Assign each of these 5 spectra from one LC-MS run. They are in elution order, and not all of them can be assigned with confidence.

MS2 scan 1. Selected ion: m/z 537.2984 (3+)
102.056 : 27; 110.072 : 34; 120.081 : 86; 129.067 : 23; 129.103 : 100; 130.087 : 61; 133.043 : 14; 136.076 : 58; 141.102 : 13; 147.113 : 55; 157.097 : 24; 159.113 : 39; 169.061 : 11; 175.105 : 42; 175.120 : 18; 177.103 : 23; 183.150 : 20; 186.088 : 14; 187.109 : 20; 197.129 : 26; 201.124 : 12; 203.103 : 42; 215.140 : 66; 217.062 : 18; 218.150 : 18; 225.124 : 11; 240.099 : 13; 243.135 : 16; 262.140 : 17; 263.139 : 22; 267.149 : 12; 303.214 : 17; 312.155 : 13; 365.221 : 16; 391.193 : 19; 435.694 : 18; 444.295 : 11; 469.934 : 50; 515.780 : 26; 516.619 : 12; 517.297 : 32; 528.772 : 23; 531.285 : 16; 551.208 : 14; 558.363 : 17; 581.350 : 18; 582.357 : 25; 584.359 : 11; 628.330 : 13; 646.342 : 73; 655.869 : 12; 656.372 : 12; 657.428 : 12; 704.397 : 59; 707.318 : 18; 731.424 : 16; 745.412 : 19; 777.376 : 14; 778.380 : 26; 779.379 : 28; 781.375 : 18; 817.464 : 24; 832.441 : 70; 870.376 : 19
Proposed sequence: TTPTDKHIEVLIDK
Certainty: good, 90%
Could also be: none close
Chemical formula: C71H120N18O24 | Intensity explained: 32% | Protein's organism: Mus musculus | Observed mass: 1608.873 Da | Residues whose order the peaks leave open: T4-H7, I8-I12
Peak identities:
102.056 : 27 "immonium E"; 110.072 : 34 "immonium H"; 120.081 : 86 "?"; 129.067 : 23 "?"; 129.103 : 100 "y1-H2O"; 130.087 : 61 "y1-NH3"; 133.043 : 14 "?"; 136.076 : 58 "?"; 141.102 : 13 "?"; 147.113 : 55 "y1"; 157.097 : 24 "?"; 159.113 : 39 "?"; 169.061 : 11 "?"; 175.105 : 42 "a2"; 175.120 : 18 "?"; 177.103 : 23 "?"; 183.150 : 20 "?"; 186.088 : 14 "?"; 187.109 : 20 "?"; 197.129 : 26 "?"; 201.124 : 12 "?"; 203.103 : 42 "b2"; 215.140 : 66 "?"; 217.062 : 18 "?"; 218.150 : 18 "?"; 225.124 : 11 "?"; 240.099 : 13 "?"; 243.135 : 16 "?"; 262.140 : 17 "y2"; 263.139 : 22 "?"; 267.149 : 12 "?"; 303.214 : 17 "?"; 312.155 : 13 "?"; 365.221 : 16 "?"; 391.193 : 19 "b7++"; 435.694 : 18 "?"; 444.295 : 11 "?"; 469.934 : 50 "y12+++"; 515.780 : 26 "?"; 516.619 : 12 "?"; 517.297 : 32 "?"; 528.772 : 23 "?"; 531.285 : 16 "?"; 551.208 : 14 "?"; 558.363 : 17 "?"; 581.350 : 18 "?"; 582.357 : 25 "?"; 584.359 : 11 "?"; 628.330 : 13 "?"; 646.342 : 73 "?"; 655.869 : 12 "y11++"; 656.372 : 12 "y11++ isotope"; 657.428 : 12 "?"; 704.397 : 59 "y12++"; 707.318 : 18 "?"; 731.424 : 16 "?"; 745.412 : 19 "?"; 777.376 : 14 "?"; 778.380 : 26 "?"; 779.379 : 28 "?"; 781.375 : 18 "b7"; 817.464 : 24 "?"; 832.441 : 70 "?"; 870.376 : 19 "?"

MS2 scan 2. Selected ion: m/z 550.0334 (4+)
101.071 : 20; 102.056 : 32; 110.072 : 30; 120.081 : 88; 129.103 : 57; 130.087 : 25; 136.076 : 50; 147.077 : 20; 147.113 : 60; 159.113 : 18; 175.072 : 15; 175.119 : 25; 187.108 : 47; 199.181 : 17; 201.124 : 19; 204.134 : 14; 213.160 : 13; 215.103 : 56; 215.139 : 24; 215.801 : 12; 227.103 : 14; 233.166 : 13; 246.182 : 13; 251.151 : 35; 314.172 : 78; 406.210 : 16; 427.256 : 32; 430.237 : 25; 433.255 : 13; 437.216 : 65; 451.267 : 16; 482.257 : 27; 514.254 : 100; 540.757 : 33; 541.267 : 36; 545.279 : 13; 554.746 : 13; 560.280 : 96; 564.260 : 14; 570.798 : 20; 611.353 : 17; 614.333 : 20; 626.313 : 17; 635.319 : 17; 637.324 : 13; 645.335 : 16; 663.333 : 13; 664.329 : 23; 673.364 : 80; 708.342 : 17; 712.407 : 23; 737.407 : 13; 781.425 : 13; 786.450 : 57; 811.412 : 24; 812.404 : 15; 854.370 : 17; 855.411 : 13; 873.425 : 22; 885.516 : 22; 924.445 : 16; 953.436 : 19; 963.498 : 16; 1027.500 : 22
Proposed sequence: LHTVYQSVELPETHQM[+15.9949]LR
Certainty: good, 90%
Could also be: none close
Chemical formula: C96H153N27O30S | Intensity explained: 29% | Protein's organism: Mus musculus | Observed mass: 2196.104 Da | Residues whose order the peaks leave open: L1-H2, T3-V4, Q6-V8, P11-L17
Peak identities:
101.071 : 20 "immonium Q"; 102.056 : 32 "immonium E"; 110.072 : 30 "immonium H"; 120.081 : 88 "?"; 129.103 : 57 "?"; 130.087 : 25 "?"; 136.076 : 50 "immonium Y"; 147.077 : 20 "?"; 147.113 : 60 "?"; 159.113 : 18 "?"; 175.072 : 15 "?"; 175.119 : 25 "y1"; 187.108 : 47 "?"; 199.181 : 17 "?"; 201.124 : 19 "?"; 204.134 : 14 "?"; 213.160 : 13 "?"; 215.103 : 56 "?"; 215.139 : 24 "?"; 215.801 : 12 "?"; 227.103 : 14 "?"; 233.166 : 13 "?"; 246.182 : 13 "?"; 251.151 : 35 "b2"; 314.172 : 78 "?"; 406.210 : 16 "b7-H2O++"; 427.256 : 32 "?"; 430.237 : 25 "?"; 433.255 : 13 "b4-H2O"; 437.216 : 65 "?"; 451.267 : 16 "b4"; 482.257 : 27 "y8-CH4SO++"; 514.254 : 100 "y8++"; 540.757 : 33 "?"; 541.267 : 36 "?"; 545.279 : 13 "?"; 554.746 : 13 "?"; 560.280 : 96 "?"; 564.260 : 14 "?"; 570.798 : 20 "y9++"; 611.353 : 17 "?"; 614.333 : 20 "b5"; 626.313 : 17 "y10-H2O++"; 635.319 : 17 "y10++"; 637.324 : 13 "?"; 645.335 : 16 "?"; 663.333 : 13 "?"; 664.329 : 23 "?"; 673.364 : 80 "?"; 708.342 : 17 "?"; 712.407 : 23 "?"; 737.407 : 13 "y6-CH4SO"; 781.425 : 13 "?"; 786.450 : 57 "?"; 811.412 : 24 "b7-H2O"; 812.404 : 15 "?"; 854.370 : 17 "?"; 855.411 : 13 "?"; 873.425 : 22 "b15-NH3++"; 885.516 : 22 "?"; 924.445 : 16 "?"; 953.436 : 19 "?"; 963.498 : 16 "y8-CH4SO"; 1027.500 : 22 "y8"
Looks chimeric with: DVVLIGEQAR (2+), giving 215.103: b2 | 314.172: b3 | 427.256: b4 | 560.280: y5 | 673.364: y6 | 786.450: y7 | 885.516: y8

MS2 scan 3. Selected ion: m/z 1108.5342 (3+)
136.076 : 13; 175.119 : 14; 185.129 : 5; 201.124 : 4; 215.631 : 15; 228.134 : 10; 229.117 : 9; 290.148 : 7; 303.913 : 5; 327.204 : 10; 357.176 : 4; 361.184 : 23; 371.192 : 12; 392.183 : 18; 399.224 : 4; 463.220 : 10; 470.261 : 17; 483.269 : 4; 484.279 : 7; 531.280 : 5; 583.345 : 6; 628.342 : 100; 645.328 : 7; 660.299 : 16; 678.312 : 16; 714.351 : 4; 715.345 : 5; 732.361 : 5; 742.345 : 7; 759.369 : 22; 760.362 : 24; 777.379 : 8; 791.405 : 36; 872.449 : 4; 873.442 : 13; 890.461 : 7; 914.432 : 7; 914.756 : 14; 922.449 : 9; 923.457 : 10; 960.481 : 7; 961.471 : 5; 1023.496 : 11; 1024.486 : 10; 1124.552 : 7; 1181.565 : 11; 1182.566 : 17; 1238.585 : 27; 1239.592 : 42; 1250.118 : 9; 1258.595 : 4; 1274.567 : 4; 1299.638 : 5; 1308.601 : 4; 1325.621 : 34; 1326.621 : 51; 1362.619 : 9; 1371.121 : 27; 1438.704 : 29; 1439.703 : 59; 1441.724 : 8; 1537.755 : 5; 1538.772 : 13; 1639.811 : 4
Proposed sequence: AIVDALPPPC[+57.0215]ESAC[+57.0215]SLPTDVDKWFHQQKN
Certainty: tentative, 60%
Could also be: none of these - tentative, 40%
Observed mass: 3322.581 Da
Peak identities:
136.076 : 13 "?"; 175.119 : 14 "?"; 185.129 : 5 "b2"; 201.124 : 4 "?"; 215.631 : 15 "?"; 228.134 : 10 "?"; 229.117 : 9 "?"; 290.148 : 7 "?"; 303.913 : 5 "?"; 327.204 : 10 "?"; 357.176 : 4 "?"; 361.184 : 23 "?"; 371.192 : 12 "?"; 392.183 : 18 "?"; 399.224 : 4 "b4"; 463.220 : 10 "?"; 470.261 : 17 "b5"; 483.269 : 4 "?"; 484.279 : 7 "?"; 531.280 : 5 "?"; 583.345 : 6 "b6"; 628.342 : 100 "?"; 645.328 : 7 "?"; 660.299 : 16 "?"; 678.312 : 16 "?"; 714.351 : 4 "?"; 715.345 : 5 "?"; 732.361 : 5 "?"; 742.345 : 7 "?"; 759.369 : 22 "?"; 760.362 : 24 "?"; 777.379 : 8 "?"; 791.405 : 36 "?"; 872.449 : 4 "?"; 873.442 : 13 "?"; 890.461 : 7 "?"; 914.432 : 7 "?"; 914.756 : 14 "?"; 922.449 : 9 "?"; 923.457 : 10 "?"; 960.481 : 7 "?"; 961.471 : 5 "?"; 1023.496 : 11 "?"; 1024.486 : 10 "?"; 1124.552 : 7 "?"; 1181.565 : 11 "?"; 1182.566 : 17 "?"; 1238.585 : 27 "?"; 1239.592 : 42 "?"; 1250.118 : 9 "?"; 1258.595 : 4 "?"; 1274.567 : 4 "?"; 1299.638 : 5 "?"; 1308.601 : 4 "?"; 1325.621 : 34 "?"; 1326.621 : 51 "b24-H2O++"; 1362.619 : 9 "y23-NH3++"; 1371.121 : 27 "y23++"; 1438.704 : 29 "?"; 1439.703 : 59 "?"; 1441.724 : 8 "?"; 1537.755 : 5 "?"; 1538.772 : 13 "?"; 1639.811 : 4 "?"
Looks chimeric with: DLYANTVLSGGTTMYPGIADR (2+), giving 175.119: y1 | 229.117: b2 | 290.148: y2 | 361.184: y3 | 392.183: b3 | 463.220: b4 | 628.342: y6 | 678.312: b6 | 777.379: b7 | 791.405: y7 | 890.461: b8 | 922.449: y8 | 1023.496: y9 | 1181.565: y11 | 1238.585: y12 | 1325.621: y13 | 1438.704: y14

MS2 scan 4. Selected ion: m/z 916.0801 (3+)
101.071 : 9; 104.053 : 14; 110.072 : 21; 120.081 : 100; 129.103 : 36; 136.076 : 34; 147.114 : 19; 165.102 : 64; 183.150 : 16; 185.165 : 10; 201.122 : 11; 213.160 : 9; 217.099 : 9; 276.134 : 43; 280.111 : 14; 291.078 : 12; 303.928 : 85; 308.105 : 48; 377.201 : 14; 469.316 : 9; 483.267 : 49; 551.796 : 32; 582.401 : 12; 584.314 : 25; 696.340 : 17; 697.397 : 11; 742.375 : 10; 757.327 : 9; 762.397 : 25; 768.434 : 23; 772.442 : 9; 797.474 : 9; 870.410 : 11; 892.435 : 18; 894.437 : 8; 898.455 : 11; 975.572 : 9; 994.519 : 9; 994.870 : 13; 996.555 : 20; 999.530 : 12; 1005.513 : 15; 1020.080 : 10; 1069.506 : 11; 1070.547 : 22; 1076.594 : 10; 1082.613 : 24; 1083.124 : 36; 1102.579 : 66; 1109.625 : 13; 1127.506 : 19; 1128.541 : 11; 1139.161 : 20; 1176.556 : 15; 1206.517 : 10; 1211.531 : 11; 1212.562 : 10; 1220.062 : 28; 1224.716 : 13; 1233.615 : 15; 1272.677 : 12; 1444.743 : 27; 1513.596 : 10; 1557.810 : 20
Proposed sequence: FC[+57.0215]SVDSGLHSYMEMPLEC[+57.0215]ILTEK
Certainty: good, 90%
Could also be: none close
Chemical formula: C118H184N28O39S4 | Intensity explained: 39% | Protein's organism: Mus musculus | Observed mass: 2745.218 Da | Residues whose order the peaks leave open: F1-C2, V4-D5, S6-E13, E17-L20, T21-E22
Peak identities:
101.071 : 9 "?"; 104.053 : 14 "immonium M"; 110.072 : 21 "immonium H"; 120.081 : 100 "immonium F"; 129.103 : 36 "y1-H2O"; 136.076 : 34 "immonium Y"; 147.114 : 19 "y1"; 165.102 : 64 "?"; 183.150 : 16 "?"; 185.165 : 10 "?"; 201.122 : 11 "?"; 213.160 : 9 "?"; 217.099 : 9 "?"; 276.134 : 43 "?"; 280.111 : 14 "a2"; 291.078 : 12 "?"; 303.928 : 85 "?"; 308.105 : 48 "b2"; 377.201 : 14 "y3"; 469.316 : 9 "?"; 483.267 : 49 "?"; 551.796 : 32 "y9++"; 582.401 : 12 "?"; 584.314 : 25 "?"; 696.340 : 17 "?"; 697.397 : 11 "?"; 742.375 : 10 "?"; 757.327 : 9 "?"; 762.397 : 25 "?"; 768.434 : 23 "?"; 772.442 : 9 "?"; 797.474 : 9 "?"; 870.410 : 11 "?"; 892.435 : 18 "y7"; 894.437 : 8 "?"; 898.455 : 11 "?"; 975.572 : 9 "?"; 994.519 : 9 "?"; 994.870 : 13 "?"; 996.555 : 20 "?"; 999.530 : 12 "?"; 1005.513 : 15 "y8"; 1020.080 : 10 "?"; 1069.506 : 11 "y18++"; 1070.547 : 22 "?"; 1076.594 : 10 "?"; 1082.613 : 24 "?"; 1083.124 : 36 "?"; 1102.579 : 66 "y9"; 1109.625 : 13 "?"; 1127.506 : 19 "?"; 1128.541 : 11 "?"; 1139.161 : 20 "?"; 1176.556 : 15 "y20++"; 1206.517 : 10 "?"; 1211.531 : 11 "y21-NH3++"; 1212.562 : 10 "?"; 1220.062 : 28 "y21++"; 1224.716 : 13 "?"; 1233.615 : 15 "y10"; 1272.677 : 12 "?"; 1444.743 : 27 "?"; 1513.596 : 10 "b13"; 1557.810 : 20 "?"
Looks chimeric with: FQIGDYLDIAITPPNR (2+), giving 276.134: b2 | 483.267: y4 | 584.314: y5 | 697.397: y6 | 768.434: y7 | 1109.625: y10 | 1444.743: y13

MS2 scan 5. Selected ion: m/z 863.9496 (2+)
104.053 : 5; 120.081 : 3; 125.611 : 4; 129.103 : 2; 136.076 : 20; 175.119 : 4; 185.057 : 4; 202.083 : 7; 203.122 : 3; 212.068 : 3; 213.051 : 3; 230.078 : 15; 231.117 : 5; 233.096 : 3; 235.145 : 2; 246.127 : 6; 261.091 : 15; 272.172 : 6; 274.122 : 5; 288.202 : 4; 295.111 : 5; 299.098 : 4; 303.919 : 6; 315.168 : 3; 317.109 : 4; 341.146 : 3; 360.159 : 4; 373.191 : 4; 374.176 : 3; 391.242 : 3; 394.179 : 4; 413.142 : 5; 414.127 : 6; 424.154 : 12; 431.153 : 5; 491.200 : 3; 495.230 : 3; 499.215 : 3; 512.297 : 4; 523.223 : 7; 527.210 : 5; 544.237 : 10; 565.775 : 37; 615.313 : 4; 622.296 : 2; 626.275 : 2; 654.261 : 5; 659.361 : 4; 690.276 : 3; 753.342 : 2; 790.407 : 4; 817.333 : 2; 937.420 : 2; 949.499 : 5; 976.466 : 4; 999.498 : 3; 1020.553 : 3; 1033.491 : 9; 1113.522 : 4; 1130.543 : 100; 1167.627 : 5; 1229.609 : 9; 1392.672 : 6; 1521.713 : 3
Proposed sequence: MELSVFSPYWLINK
Certainty: good, 90%
Could also be: none close
Chemical formula: C83H123N17O21S | Intensity explained: 13% | Protein's organism: Mus musculus | Observed mass: 1725.885 Da | Residues whose order the peaks leave open: M1-E2, S4-V5, S7-K14
Peak identities:
104.053 : 5 "immonium M"; 120.081 : 3 "immonium F"; 125.611 : 4 "?"; 129.103 : 2 "y1-H2O"; 136.076 : 20 "immonium Y"; 175.119 : 4 "?"; 185.057 : 4 "?"; 202.083 : 7 "?"; 203.122 : 3 "?"; 212.068 : 3 "?"; 213.051 : 3 "?"; 230.078 : 15 "?"; 231.117 : 5 "?"; 233.096 : 3 "a2"; 235.145 : 2 "?"; 246.127 : 6 "?"; 261.091 : 15 "b2"; 272.172 : 6 "?"; 274.122 : 5 "?"; 288.202 : 4 "?"; 295.111 : 5 "?"; 299.098 : 4 "?"; 303.919 : 6 "?"; 315.168 : 3 "?"; 317.109 : 4 "?"; 341.146 : 3 "?"; 360.159 : 4 "?"; 373.191 : 4 "?"; 374.176 : 3 "b3"; 391.242 : 3 "?"; 394.179 : 4 "?"; 413.142 : 5 "?"; 414.127 : 6 "?"; 424.154 : 12 "?"; 431.153 : 5 "?"; 491.200 : 3 "?"; 495.230 : 3 "?"; 499.215 : 3 "?"; 512.297 : 4 "?"; 523.223 : 7 "?"; 527.210 : 5 "?"; 544.237 : 10 "?"; 565.775 : 37 "?"; 615.313 : 4 "?"; 622.296 : 2 "?"; 626.275 : 2 "?"; 654.261 : 5 "?"; 659.361 : 4 "?"; 690.276 : 3 "?"; 753.342 : 2 "?"; 790.407 : 4 "?"; 817.333 : 2 "?"; 937.420 : 2 "?"; 949.499 : 5 "?"; 976.466 : 4 "?"; 999.498 : 3 "?"; 1020.553 : 3 "y8"; 1033.491 : 9 "?"; 1113.522 : 4 "?"; 1130.543 : 100 "?"; 1167.627 : 5 "y9"; 1229.609 : 9 "?"; 1392.672 : 6 "?"; 1521.713 : 3 "?"
Looks chimeric with: DNSNLYMVMEYVPGGEMFSHLR (3+), giving 175.119: y1 | 230.078: b2 | 288.202: y2 | 317.109: b3 | 431.153: b4 | 512.297: y4 | 544.237: b5 | 659.361: y5 | 790.407: y6 | 976.466: y8 | 1033.491: y9 | 1130.543: y10 | 1229.609: y11 | 1392.672: y12 | 1521.713: y13

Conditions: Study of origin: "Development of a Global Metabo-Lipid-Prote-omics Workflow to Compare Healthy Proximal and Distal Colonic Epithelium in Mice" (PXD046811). Sample origin: Mus musculus. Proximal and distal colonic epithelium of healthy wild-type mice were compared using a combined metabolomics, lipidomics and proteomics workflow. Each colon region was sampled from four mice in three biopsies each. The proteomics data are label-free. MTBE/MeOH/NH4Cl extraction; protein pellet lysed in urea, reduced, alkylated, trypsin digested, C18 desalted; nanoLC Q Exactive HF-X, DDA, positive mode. Sample conditions: genotype: wild type; health: healthy. Digested with trypsin. Fragmentation was carried out by HCD, with Q Exactive HF-X as the instrument.